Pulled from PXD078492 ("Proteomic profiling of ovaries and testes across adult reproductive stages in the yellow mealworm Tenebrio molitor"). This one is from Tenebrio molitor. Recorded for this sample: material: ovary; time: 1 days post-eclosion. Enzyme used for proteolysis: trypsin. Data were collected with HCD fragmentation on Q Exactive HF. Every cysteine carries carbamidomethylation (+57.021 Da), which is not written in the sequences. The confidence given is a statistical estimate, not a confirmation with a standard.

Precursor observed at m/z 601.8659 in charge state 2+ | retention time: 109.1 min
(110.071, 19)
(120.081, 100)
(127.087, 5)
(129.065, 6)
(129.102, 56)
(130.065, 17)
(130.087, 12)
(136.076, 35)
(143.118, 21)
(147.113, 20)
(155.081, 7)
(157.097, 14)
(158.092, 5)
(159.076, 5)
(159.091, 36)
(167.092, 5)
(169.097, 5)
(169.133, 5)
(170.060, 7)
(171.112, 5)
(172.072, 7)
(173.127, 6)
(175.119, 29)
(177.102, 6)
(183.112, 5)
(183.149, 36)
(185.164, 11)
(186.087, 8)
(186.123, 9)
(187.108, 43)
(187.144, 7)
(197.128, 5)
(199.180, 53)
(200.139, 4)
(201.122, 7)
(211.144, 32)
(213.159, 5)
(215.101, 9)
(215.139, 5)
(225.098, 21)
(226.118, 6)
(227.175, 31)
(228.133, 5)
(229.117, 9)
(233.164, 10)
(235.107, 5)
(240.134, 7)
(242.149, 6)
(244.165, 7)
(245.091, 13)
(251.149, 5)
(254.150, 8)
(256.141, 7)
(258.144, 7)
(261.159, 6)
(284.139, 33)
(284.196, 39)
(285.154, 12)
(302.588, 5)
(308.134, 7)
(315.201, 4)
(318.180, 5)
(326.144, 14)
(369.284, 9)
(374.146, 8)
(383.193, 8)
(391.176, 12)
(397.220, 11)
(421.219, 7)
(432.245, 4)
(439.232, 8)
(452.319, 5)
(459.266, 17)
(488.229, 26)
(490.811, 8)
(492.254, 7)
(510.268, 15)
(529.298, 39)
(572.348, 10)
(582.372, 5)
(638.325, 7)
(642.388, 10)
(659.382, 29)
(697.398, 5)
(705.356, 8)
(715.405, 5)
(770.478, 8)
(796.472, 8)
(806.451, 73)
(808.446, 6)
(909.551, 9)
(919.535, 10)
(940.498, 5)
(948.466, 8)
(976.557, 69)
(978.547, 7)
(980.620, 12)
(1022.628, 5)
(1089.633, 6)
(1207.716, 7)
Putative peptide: LLGIFSLGVQR
Certainty: 99%
Modifications: none; Elemental formula: C56H95N15O14; Precursor error: -0.9 ppm; Intensity explained: 35%; Observed mass: 1201.717 Da
Assigned peaks: 120.081 (Imm-F), 158.092 (y1-NH3), 175.119 (y1), 199.180 (a2), 227.175 (b2), 240.134 (internal-SLG-H2O), 258.144 (internal-SLG), 284.196 (b3), 285.154 (internal-GVQ), 318.180 (internal-GIF), 459.266 (y4), 572.348 (y5), 659.382 (y6), 806.451 (y7), 919.535 (y8), 976.557 (y9), 1089.633 (y10)